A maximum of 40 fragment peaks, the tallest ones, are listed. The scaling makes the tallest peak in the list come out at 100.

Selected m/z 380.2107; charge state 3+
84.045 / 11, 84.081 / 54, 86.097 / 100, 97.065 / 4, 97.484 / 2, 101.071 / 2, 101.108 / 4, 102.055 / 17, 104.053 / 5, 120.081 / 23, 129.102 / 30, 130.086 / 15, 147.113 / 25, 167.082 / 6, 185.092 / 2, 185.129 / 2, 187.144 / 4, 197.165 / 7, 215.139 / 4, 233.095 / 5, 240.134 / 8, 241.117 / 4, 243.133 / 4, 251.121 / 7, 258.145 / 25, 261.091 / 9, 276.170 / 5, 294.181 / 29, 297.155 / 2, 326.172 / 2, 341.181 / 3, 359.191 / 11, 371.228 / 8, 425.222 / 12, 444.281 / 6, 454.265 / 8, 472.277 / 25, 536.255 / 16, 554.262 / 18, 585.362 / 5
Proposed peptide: KETLLEMFK
Reliability: high, 99%
Modified residues: none
Theoretical neutral mass: 1137.6104 Da
Precursor error: -0.1 ppm
Share of listed intensity explained: 92%
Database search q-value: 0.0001
Assigned peaks:
84.045 / 11 "E-H2O immonium", 84.081 / 54 "K-NH3 immonium", 86.097 / 100 "L/I immonium", 97.065 / 4 "?", 97.484 / 2 "?", 101.071 / 2 "?", 101.108 / 4 "a1", 102.055 / 17 "E immonium", 104.053 / 5 "M immonium", 120.081 / 23 "F immonium", 129.102 / 30 "y1-H2O", 130.086 / 15 "y1-NH3", 147.113 / 25 "y1", 167.082 / 6 "?", 185.092 / 2 "?", 185.129 / 2 "?", 187.144 / 4 "int. TL-CO", 197.165 / 7 "?", 215.139 / 4 "int. TL", 233.095 / 5 "int. EM-CO", 240.134 / 8 "b2-H2O", 241.117 / 4 "b2-NH3", 243.133 / 4 "int. LE", 251.121 / 7 "?", 258.145 / 25 "b2", 261.091 / 9 "int. EM", 276.170 / 5 "y2-H2O", 294.181 / 29 "y2", 297.155 / 2 "?", 326.172 / 2 "?", 341.181 / 3 "b3-H2O", 359.191 / 11 "b3", 371.228 / 8 "?", 425.222 / 12 "y3", 444.281 / 6 "a4", 454.265 / 8 "b4-H2O", 472.277 / 25 "b4", 536.255 / 16 "y4-H2O", 554.262 / 18 "y4", 585.362 / 5 "b5"

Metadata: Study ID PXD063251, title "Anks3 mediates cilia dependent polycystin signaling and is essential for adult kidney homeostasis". This sample is of Mus musculus origin. Sample details: strain: Pkd1 flox/flox; Pax8rtTA; TetOCre; material: primary kidney cell culture; extract: anti-Anks3 immunoprecipitate, 75 kDa gel band. The proteins were cleaved with trypsin. Measured on Q Exactive Plus.